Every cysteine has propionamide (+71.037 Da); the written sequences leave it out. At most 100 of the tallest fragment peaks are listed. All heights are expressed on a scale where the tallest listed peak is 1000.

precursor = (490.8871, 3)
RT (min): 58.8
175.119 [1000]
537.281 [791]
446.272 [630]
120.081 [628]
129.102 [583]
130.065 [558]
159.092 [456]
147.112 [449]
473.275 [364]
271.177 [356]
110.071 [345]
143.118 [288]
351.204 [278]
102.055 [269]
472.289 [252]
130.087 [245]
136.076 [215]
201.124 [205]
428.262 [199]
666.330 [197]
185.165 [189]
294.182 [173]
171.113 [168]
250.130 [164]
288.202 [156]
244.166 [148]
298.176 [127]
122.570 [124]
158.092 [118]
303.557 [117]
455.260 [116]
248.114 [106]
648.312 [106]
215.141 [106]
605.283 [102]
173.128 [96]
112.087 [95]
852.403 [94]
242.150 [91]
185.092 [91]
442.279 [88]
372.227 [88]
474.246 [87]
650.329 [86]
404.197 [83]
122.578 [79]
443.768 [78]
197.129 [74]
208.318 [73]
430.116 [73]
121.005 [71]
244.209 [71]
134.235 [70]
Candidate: NM(ox)DKNWEWGFK (prob. 99%)
PTMs: oxidation on M2 | Chemical formula: C67H91N17O19S | Theoretical neutral mass: 1469.6398 Da | Mass error: -0.2 ppm | Matched intensity: 37% | Bonds covered: 7 of 10 | Organism: Bos taurus
Assigned peaks: 147.112 -> y1, 294.182 -> y2, 351.204 -> y3, 537.281 -> y4, 666.330 -> y5, 852.403 -> y6, 605.283 -> y9(2+), 129.102 -> y1-18, 130.087 -> y1-17, 648.312 -> y5-18, 102.055 -> immonium E, 120.081 -> immonium F, 159.092 -> immonium W

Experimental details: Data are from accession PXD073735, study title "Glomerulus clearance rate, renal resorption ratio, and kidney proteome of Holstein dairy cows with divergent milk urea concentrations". Derived from Bos taurus. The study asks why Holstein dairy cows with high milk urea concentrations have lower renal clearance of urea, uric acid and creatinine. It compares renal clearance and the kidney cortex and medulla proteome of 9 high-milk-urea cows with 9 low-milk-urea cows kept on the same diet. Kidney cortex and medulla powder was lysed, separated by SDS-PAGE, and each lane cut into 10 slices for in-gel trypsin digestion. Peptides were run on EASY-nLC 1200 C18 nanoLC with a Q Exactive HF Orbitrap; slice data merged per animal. Conditions of this sample: strain: German Holstein; material: kidney cortex and medulla; medium: total mixed ration, 15% crude protein. Proteins were cut into peptides with trypsin. Spectra from Q Exactive HF.